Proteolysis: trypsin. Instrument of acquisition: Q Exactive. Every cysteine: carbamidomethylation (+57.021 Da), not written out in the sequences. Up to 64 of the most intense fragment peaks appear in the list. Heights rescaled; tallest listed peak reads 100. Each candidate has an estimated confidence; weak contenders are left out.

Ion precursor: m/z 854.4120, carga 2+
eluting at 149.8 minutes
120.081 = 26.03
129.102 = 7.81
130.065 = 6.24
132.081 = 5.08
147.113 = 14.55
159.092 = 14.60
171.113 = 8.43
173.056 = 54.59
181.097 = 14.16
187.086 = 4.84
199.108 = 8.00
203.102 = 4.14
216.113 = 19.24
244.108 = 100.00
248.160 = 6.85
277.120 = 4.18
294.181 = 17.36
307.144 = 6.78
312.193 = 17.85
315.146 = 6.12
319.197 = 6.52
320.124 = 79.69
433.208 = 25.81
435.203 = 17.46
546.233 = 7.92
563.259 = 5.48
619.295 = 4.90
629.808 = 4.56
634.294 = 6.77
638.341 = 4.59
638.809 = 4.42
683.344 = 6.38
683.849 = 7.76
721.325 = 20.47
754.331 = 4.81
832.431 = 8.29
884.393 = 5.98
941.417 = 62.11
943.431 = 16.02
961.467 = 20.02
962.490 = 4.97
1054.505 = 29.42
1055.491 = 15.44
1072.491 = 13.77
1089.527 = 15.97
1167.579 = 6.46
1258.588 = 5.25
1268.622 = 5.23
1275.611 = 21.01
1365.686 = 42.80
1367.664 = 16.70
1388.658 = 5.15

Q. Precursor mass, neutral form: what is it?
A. 1706.809 Da, from (m/z − 1.00728) × 2.

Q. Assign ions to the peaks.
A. 147.113: y1; 248.160: y2; 319.197: y3; 832.431: y8; 961.467: y9; 1089.527: y10; 1275.611: y11; 173.056: b1; 320.124: b2; 433.208: b3; 129.102: y1-H2O; 1258.588: y11-NH3; 120.081: imm F; 159.092: imm W

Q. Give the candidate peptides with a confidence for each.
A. [Carbamyl]-EFLWQEGHTAFATK
Chance of being right: 0.90

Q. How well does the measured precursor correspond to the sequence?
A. The error is +2.4 ppm relative to the theoretical m/z of 854.4099.